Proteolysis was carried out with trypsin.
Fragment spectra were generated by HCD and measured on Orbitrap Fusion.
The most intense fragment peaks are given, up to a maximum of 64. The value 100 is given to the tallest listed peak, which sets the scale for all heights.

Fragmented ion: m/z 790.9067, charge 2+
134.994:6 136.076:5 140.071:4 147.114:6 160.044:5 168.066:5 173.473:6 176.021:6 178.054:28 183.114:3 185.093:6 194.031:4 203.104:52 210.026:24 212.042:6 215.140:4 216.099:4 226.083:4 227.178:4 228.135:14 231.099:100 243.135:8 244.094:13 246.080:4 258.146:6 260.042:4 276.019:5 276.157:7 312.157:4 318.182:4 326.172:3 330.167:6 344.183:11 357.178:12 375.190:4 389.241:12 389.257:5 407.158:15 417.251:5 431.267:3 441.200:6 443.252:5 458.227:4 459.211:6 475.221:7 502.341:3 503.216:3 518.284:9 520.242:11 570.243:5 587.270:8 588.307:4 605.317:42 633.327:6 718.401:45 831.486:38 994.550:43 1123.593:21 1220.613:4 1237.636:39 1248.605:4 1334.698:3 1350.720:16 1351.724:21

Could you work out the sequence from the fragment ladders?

The precursor ion at m/z 790.9067 carries charge 2+, so its neutral mass is 1579.799 Da.

y ladder, starting at 19.018 for water plus a proton, read from the C-terminus:
y1 147.114: +128.096 = K
y2 276.157: +129.043 = E
y3 389.241: +113.084 = L/I
y4 518.284: +129.043 = E
y5 605.317: +87.033 = S
y6 718.401: +113.084 = L/I
y7 831.486: +113.085 = L/I
y8 994.550: +163.064 = Y
y9 1123.593: +129.043 = E
y10 1237.636: +114.043 = N
y11 1350.720: +113.084 = L/I
Step from the last y ion to MH+: 230.09 = a gap consistent with E + T

b ladder as read from the N-terminus, with a proton (1.007) as the base:
b2 231.099: +230.092 = a gap consistent with E + T, or M + V
b3 344.183: +113.084 = L/I
b4 458.227: +114.044 = N
b5 587.270: +129.043 = E

That gives <230.092>LNEYLLSELEK; these steps do not settle the rest. I and L are not distinguished.

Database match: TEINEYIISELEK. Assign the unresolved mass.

TE accounts for the 230.092 gap (calc. 230.090).
Calculated mass 1579.798 Da; observed 1579.799 Da.

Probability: 0.99
Fragment annotation: 231.099: b2, 203.104: a2, 718.401: y6, 994.550: y8, 605.317: y5, 1237.636: y10, 831.486: y7, 1123.593: y9, 1351.724: y11 iso1, 1350.720: y11, 407.158: int. NEY, 228.135: int. IN, 244.094: int. NE, 357.178: int. EIN, 389.241: y3, 520.242: int. INEY, 344.183: b3, 518.284: y4, 243.135: int. EI, 587.270: b5, 276.157: y2, 330.167: int. ISE, 258.146: y2-H2O, 147.114: y1, 441.200: b4-NH3, 459.211: int. SELE, 570.243: b5-NH3, 443.252: int. IISE, 136.076: imm. Y, 226.083: int. NE-H2O, 458.227: b4, 1220.613: y10-NH3, 215.140: int. EI-CO, 216.099: int. NE-CO, 312.157: int. ISE-H2O, 227.178: int. II, 326.172: b3-H2O